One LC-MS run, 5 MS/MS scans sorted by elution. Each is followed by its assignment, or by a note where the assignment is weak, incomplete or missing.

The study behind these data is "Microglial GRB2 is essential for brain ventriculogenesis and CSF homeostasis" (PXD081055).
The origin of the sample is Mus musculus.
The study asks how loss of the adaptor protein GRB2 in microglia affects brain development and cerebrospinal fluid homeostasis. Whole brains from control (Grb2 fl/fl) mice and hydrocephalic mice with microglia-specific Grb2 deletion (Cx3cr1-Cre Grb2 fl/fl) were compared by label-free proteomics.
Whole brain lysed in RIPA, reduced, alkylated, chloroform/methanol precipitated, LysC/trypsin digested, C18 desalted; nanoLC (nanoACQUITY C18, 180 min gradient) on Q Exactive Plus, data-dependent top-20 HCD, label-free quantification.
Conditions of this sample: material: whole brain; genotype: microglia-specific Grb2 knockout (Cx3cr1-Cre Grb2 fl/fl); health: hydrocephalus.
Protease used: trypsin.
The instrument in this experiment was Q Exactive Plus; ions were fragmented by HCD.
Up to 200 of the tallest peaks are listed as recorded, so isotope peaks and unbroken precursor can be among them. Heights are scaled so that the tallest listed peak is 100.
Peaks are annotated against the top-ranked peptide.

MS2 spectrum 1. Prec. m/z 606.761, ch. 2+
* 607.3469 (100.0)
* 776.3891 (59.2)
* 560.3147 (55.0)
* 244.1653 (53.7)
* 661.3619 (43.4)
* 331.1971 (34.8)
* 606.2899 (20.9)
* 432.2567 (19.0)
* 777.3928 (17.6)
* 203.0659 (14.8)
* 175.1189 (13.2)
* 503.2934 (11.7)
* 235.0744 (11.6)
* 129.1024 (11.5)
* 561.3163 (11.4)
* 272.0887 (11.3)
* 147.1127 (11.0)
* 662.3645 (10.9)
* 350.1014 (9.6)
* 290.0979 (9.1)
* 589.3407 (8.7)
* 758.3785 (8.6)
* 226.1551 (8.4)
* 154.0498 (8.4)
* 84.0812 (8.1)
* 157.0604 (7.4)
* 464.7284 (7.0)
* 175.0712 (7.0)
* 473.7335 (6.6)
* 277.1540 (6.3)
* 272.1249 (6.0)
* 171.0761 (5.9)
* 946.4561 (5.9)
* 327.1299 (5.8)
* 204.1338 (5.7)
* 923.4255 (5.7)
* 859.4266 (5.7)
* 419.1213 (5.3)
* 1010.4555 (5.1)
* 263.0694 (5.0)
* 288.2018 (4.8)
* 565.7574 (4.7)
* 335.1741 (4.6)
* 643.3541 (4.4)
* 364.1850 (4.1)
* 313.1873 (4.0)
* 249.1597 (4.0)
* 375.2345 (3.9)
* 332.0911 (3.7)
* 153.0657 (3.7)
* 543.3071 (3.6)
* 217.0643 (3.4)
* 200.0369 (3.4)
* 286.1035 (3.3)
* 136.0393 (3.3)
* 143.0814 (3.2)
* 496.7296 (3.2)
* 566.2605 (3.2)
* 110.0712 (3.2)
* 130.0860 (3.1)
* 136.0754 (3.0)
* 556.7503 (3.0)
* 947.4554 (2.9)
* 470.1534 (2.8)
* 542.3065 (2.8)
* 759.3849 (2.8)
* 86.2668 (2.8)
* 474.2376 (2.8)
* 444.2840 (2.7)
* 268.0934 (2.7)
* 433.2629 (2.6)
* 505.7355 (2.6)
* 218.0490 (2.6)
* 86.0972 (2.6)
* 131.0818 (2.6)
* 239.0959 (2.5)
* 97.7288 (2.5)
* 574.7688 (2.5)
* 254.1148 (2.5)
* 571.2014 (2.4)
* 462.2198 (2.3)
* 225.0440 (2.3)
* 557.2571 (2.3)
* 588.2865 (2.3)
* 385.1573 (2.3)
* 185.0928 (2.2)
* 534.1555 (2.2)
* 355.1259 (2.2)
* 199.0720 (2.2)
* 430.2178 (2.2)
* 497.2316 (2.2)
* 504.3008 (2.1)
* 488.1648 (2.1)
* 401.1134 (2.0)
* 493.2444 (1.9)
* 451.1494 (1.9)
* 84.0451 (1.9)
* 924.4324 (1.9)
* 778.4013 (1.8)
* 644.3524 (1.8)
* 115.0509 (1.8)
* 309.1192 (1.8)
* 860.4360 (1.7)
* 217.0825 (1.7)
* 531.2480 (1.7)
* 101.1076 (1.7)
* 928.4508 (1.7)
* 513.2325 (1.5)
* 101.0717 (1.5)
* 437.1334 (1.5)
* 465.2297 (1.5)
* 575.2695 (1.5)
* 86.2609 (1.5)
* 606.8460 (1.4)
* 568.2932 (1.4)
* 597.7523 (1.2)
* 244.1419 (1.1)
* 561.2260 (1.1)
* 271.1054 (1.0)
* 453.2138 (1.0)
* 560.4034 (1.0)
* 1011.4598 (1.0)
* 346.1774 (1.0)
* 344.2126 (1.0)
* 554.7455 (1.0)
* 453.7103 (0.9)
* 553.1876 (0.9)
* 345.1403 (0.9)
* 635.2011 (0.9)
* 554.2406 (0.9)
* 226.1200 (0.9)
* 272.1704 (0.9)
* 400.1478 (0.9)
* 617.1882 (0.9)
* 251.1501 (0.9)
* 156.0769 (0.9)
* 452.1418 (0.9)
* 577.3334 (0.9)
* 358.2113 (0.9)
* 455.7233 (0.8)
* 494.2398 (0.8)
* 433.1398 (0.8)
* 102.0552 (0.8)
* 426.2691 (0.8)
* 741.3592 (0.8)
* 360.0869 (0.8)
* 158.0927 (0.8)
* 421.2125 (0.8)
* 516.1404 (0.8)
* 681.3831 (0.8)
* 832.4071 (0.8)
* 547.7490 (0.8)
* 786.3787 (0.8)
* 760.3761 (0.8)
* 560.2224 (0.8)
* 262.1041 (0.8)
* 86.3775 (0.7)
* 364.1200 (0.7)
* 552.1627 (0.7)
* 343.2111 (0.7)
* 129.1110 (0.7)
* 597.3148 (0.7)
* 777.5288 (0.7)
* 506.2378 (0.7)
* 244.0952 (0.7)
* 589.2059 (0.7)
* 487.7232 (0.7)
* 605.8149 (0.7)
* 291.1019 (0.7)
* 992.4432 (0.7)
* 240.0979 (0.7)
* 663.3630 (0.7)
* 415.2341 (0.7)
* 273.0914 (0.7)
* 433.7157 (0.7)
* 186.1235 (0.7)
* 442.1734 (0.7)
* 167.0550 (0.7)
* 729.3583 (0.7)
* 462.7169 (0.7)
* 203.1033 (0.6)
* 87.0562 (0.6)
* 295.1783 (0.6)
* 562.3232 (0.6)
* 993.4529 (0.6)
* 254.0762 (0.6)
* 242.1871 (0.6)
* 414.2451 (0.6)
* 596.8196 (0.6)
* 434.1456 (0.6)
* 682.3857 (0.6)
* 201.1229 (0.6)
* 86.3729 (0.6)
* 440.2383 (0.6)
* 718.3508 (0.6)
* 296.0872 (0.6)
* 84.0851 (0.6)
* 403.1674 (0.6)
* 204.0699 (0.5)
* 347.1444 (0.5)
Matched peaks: 175.1189 is y1 +R, 288.2018 is y2 +I, 375.2345 is y3 +S, 432.2567 is y4 +G, 503.2934 is y5 +A, 560.3147 is y6 +G, 661.3619 is y7 +T, 776.3891 is y8 +D, 923.4255 is y9 +M[Oxidation], 462.2198 is y9++, 1010.4555 is y10 +S, 505.7355 is y10++, 203.0659 is b2 +SD, 290.0979 is b3 +S, 437.1334 is b4 +M[Oxidation], 552.1627 is b5 +D, 158.0927 is y1-NH3, 358.2113 is y3-NH3, 414.2451 is y4-H2O, 415.2341 is y4-NH3, 542.3065 is y6-H2O, 643.3541 is y7-H2O, 758.3785 is y8-H2O, 859.4266 is y9-CH4SO, 430.2178 is y9-CH4SO++, 453.2138 is y9-H2O++, 946.4561 is y10-CH4SO, 992.4432 is y10-H2O, 473.7335 is y10-CH4SO++, 496.7296 is y10-H2O++, 554.2406 is y11-H2O++, 272.0887 is b3-H2O, 419.1213 is b4-H2O, 488.1648 is b5-CH4SO, 534.1555 is b5-H2O, 589.2059 is b6-CH4SO, 635.2011 is b6-H2O, 175.0712 is a2, 262.1041 is a3, 597.7523 is precursor-H2O++, 199.0720 is DT-H2O internal, 201.1229 is SI internal, 217.0643 is SM[Oxidation]-H2O internal, 217.0825 is DT internal, 235.0744 is SM[Oxidation] internal, 263.0694 is M[Oxidation]D internal, 332.0911 is DSM[Oxidation]-H2O internal, 345.1403 is DTGA internal, 350.1014 is DSM[Oxidation] internal, 364.1200 is M[Oxidation]DT internal, 451.1494 is SM[Oxidation]DT internal, 86.0972 is immonium L/I, 204.0699 is b2 isotope, 273.0914 is b3-H2O isotope, 291.1019 is b3 isotope, 433.2629 is y4 isotope, 462.7169 is y9++ isotope, 474.2376 is y10-CH4SO++ isotope, 497.2316 is y10-H2O++ isotope, 504.3008 is y5 isotope, 506.2378 is y10++ isotope, 554.7455 is y11-H2O++ isotope, 561.3163 is y6 isotope, 562.3232 is y6 2nd isotope, 644.3524 is y7-H2O isotope, 662.3645 is y7 isotope, 663.3630 is y7 2nd isotope, 759.3849 is y8-H2O isotope, 777.3928 is y8 isotope, 778.4013 is y8 2nd isotope, 860.4360 is y9-CH4SO isotope, 924.4324 is y9 isotope, 947.4554 is y10-CH4SO isotope, 993.4529 is y10-H2O isotope, 1011.4598 is y10 isotope
Potential peptides:
1) SDSM[Oxidation]DTGAGSIR - very high
Elemental formula: C45H77N15O22S; Species: Mus musculus; Precursor neutral mass: 1211.507 Da

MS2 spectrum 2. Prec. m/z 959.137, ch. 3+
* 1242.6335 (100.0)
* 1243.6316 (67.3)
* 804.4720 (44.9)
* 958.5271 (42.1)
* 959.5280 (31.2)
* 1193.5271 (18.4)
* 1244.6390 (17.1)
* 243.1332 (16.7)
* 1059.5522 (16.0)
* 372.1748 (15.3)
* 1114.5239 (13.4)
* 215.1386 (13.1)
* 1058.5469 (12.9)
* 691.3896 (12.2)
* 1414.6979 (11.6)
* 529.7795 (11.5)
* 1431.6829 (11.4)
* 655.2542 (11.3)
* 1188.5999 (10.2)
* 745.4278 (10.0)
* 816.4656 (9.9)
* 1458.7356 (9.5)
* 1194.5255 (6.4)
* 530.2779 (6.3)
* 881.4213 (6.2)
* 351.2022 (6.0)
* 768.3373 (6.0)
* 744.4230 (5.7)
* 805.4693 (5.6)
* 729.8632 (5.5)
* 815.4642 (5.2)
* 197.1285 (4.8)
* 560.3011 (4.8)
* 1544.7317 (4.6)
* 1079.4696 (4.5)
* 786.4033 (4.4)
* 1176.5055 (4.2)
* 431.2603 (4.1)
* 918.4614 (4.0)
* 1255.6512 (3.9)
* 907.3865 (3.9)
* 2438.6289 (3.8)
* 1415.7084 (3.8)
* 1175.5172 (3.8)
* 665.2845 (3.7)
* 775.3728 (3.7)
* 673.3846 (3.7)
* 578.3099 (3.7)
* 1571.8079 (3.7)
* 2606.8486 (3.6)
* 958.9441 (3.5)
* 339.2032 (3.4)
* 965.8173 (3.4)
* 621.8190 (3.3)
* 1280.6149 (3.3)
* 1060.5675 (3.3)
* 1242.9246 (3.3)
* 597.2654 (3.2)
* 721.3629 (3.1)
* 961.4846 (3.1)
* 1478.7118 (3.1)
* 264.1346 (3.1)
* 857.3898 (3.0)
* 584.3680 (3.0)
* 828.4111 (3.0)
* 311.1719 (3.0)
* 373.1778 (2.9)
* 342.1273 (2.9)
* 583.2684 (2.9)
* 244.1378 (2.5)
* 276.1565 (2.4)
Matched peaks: 961.4846 is y8, 1058.5469 is y9 +P, 529.7795 is y9++, 1242.6335 is y11 +PS, 621.8190 is y11++, 1414.6979 is y13 +TA, 665.2845 is b6, 907.3865 is b10, 1079.4696 is b12 +TA, 1193.5271 is b13 +N, 1175.5172 is b13-H2O, 1176.5055 is b13-NH3, 311.1719 is NPV internal, 339.2032 is PQL internal, 372.1748 is EIE internal, 373.1778 is EIE internal isotope, 530.2779 is y9++ isotope, 1059.5522 is y9 isotope, 1194.5255 is b13 isotope, 1243.6316 is y11 isotope, 1244.6390 is y11 2nd isotope, 1415.7084 is y13 isotope
Potential peptides:
1) ASSYQQGGGATANPVATAPSPQLSSEIER as its M+1 isotope - high
Elemental formula: C120H192N36O46; Species: Mus musculus; Precursor neutral mass: 2874.389 Da (M+1 peak)

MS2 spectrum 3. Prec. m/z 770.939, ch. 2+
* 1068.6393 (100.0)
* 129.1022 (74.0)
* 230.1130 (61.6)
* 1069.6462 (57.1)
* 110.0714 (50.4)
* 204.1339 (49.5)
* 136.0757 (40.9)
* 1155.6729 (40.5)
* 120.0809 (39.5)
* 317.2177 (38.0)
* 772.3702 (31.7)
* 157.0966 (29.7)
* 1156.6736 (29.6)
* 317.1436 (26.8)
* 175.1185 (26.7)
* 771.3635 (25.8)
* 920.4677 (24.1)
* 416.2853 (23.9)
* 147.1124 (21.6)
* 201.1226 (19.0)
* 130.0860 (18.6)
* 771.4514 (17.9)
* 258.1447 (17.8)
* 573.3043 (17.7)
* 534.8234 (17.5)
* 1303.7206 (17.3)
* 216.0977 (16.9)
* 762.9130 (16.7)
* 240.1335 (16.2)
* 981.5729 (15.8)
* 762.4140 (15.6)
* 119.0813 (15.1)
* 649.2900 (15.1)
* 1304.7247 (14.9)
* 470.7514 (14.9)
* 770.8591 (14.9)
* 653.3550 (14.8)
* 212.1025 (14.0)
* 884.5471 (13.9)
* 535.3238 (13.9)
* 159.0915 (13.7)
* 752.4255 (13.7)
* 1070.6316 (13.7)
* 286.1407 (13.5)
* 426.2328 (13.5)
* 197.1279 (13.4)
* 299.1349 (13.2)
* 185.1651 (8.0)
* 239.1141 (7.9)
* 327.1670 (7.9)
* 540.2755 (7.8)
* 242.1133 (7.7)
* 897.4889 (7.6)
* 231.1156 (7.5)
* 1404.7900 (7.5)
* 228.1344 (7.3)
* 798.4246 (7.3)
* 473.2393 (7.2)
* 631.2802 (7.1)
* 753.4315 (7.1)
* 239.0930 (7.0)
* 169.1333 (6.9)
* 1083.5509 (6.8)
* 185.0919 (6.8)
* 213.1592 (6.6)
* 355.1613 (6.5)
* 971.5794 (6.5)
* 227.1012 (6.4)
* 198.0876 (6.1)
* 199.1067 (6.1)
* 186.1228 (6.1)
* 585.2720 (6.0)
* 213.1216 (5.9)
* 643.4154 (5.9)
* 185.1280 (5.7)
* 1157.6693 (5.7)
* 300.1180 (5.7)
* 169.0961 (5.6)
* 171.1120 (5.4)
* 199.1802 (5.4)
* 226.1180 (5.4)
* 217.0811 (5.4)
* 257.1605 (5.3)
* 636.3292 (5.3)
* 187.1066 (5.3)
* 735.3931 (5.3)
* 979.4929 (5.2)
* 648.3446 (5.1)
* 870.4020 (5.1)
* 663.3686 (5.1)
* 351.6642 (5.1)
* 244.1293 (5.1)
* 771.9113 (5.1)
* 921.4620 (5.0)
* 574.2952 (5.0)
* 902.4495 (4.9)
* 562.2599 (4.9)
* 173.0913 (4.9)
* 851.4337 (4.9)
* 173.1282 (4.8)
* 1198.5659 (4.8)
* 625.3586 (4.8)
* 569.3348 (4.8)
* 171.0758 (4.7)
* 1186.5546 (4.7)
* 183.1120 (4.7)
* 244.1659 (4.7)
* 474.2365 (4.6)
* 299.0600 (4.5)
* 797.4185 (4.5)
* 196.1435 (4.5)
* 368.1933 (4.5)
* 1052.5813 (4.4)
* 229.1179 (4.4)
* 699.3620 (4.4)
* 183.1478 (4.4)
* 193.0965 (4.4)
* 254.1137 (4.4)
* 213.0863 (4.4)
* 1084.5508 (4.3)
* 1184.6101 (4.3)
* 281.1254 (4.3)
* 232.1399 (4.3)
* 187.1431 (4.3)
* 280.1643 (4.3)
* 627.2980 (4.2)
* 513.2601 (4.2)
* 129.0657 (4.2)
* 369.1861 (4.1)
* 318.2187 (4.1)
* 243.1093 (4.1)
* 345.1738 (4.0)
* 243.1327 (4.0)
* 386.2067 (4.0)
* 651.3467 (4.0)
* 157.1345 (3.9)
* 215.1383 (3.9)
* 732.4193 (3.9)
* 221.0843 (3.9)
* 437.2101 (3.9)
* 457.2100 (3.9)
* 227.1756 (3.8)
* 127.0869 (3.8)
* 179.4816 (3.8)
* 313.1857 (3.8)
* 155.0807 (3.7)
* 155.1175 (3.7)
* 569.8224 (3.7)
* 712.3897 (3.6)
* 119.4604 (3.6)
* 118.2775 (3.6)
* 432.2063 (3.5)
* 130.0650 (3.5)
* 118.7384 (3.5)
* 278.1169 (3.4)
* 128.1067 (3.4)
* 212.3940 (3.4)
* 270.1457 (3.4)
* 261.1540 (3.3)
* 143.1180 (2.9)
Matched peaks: 147.1124 is y1 +K, 204.1339 is y2 +G, 317.2177 is y3 +L, 416.2853 is y4 +V, 643.4154 is y6 +NL, 884.5471 is y8 +LQ, 971.5794 is y9 +S, 1068.6393 is y10 +P, 534.8234 is y10++, 1155.6729 is y11 +S, 157.0966 is b2 +GV, 258.1447 is b3 +T, 386.2067 is b4 +Q, 473.2393 is b5 +S, 130.0860 is y1-NH3, 186.1228 is y2-H2O, 187.1066 is y2-NH3, 569.3348 is y11-H2O++, 569.8224 is y11-NH3++, 240.1335 is b3-H2O, 368.1933 is b4-H2O, 129.1022 is a2, 299.1349 is TQS-H2O internal, 317.1436 is TQS internal, 426.2328 is PSLQ internal, 540.2755 is PSLQN internal, 318.2187 is y3 isotope, 535.3238 is y10++ isotope, 1069.6462 is y10 isotope, 1156.6736 is y11 isotope, 1157.6693 is y11 2nd isotope
Potential peptides:
1) GVTQSPSLQNLVLGK - very high
Elemental formula: C67H117N19O22; Species: Mus musculus; Precursor neutral mass: 1539.863 Da

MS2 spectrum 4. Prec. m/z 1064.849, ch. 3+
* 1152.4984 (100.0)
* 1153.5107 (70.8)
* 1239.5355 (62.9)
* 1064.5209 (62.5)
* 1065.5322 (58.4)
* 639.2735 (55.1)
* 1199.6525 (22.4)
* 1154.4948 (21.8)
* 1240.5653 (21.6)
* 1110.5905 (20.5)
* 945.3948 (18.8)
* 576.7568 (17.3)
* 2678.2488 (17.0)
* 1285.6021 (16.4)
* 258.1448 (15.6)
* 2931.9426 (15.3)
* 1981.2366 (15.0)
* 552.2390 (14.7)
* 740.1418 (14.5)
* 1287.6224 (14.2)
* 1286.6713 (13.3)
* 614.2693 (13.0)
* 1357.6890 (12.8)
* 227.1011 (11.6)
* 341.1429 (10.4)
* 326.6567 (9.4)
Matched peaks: 552.2390 is y5, 639.2735 is y6 +S, 1152.4984 is y11, 576.7568 is y11++, 1239.5355 is y12 +S, 258.1448 is b3 +SLG, 1110.5905 is b11, 1153.5107 is y11 isotope
Potential peptides:
1) SLGLALSHPFSPSLTDTDLSPMDGISTC[Carbamidomethyl]GSK as its M+1 isotope - low
Precursor neutral mass: 3191.525 Da (M+1 peak)

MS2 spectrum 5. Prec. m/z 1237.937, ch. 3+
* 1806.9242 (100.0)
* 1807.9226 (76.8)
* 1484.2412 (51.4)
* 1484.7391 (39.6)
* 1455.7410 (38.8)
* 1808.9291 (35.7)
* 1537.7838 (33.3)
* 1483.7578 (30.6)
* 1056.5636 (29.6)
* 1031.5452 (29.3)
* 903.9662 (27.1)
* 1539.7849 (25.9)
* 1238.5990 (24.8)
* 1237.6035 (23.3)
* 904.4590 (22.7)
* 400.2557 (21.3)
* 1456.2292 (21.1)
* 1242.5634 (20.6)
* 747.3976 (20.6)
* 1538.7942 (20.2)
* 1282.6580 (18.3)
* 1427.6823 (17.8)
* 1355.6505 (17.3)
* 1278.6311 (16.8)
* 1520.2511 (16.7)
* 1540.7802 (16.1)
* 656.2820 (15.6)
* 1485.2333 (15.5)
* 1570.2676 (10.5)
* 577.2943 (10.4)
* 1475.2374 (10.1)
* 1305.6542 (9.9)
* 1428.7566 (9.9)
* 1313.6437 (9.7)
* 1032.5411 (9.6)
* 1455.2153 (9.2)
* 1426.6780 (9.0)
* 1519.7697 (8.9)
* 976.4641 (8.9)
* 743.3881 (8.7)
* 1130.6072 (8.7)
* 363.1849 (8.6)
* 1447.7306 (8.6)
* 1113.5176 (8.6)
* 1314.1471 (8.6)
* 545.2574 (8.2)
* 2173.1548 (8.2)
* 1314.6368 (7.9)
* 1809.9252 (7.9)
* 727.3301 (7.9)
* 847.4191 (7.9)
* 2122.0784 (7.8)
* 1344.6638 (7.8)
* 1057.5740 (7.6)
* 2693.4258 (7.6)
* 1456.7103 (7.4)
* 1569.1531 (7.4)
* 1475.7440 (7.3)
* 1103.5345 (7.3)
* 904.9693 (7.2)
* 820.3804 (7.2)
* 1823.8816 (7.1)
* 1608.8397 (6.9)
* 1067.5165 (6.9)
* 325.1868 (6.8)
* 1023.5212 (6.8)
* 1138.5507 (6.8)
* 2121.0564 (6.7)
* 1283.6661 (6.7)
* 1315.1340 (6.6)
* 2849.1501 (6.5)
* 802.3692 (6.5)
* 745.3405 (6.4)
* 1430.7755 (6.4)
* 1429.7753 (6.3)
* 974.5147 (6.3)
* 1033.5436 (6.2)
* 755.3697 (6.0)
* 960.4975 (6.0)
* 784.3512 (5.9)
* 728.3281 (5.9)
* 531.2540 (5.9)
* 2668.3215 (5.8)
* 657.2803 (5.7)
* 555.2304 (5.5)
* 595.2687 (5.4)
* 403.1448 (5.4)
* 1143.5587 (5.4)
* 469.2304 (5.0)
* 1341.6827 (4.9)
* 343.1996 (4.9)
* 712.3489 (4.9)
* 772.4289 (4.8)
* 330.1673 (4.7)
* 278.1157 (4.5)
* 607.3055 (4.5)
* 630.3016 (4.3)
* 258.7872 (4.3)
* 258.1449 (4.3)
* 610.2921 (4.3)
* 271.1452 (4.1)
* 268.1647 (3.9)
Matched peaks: 363.1849 is y3 +SEK, 847.4191 is y7, 976.4641 is y8 +E, 1113.5176 is y9 +H, 1242.5634 is y10 +E, 1355.6505 is y11 +I, 1426.6780 is y12 +A, 1539.7849 is y13 +L, 1806.9242 is y16 +PGL, 903.9662 is y16++, 960.4975 is y17++ +I, 1278.6311 is y23++, 1455.7410 is y27++, 1484.2412 is y28++ +G, 1519.7697 is y29++ +A, 1570.2676 is y30++ +T, 258.1449 is b3 +GLS, 745.3405 is b8, 802.3692 is b9 +G, 1305.6542 is y24-NH3++, 1475.2374 is y28-H2O++, 656.2820 is b7-H2O, 727.3301 is b8-H2O, 784.3512 is b9-H2O, 1067.5165 is b12-H2O, 1138.5507 is b13-H2O, 268.1647 is IPG internal, 403.1448 is SDEA internal, 657.2803 is b7-H2O isotope, 728.3281 is b8-H2O isotope, 1475.7440 is y28-H2O++ isotope, 1484.7391 is y28++ isotope, 1485.2333 is y28++ 2nd isotope, 1540.7802 is y13 isotope, 1807.9226 is y16 isotope, 1808.9291 is y16 2nd isotope, 1809.9252 is y16 3rd isotope
Potential peptides:
1) GLSDEATAGPSVAGTEFSN[Deamidated]IPGLLAIEHELQQDSEK - moderate
Precursor neutral mass: 3710.789 Da